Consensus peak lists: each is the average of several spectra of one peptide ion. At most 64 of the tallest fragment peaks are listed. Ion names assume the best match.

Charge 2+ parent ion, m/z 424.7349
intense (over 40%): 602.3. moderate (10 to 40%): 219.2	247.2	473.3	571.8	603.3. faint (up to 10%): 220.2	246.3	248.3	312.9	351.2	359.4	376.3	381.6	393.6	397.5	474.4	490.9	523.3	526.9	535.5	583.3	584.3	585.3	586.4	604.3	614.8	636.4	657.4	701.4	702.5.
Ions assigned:
602.3 y5
219.2 a2
247.2 b2
473.3 y4
246.3 y2
586.4 b5-NH3
701.4 y6
584.3 y5-H2O
359.4 y3
376.3 b3
474.4 y4 M+1
702.5 y6 M+1
Matches:
1. FVENLAR (99%)
PTMs: none
Calculated monoisotopic mass: 847.4552 Da
Source protein: Uncharacterized protein C530.07c (SPBC530.07c, O59743)
Location: 203-209
Species: Schizosaccharomyces pombe
Residues whose order the peaks leave open: A6-R7

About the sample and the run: Organism of origin: Schizosaccharomyces pombe. The technique used to fragment the peptides was CID. Low-resolution MS/MS; allow 0.5 m/z on fragment masses.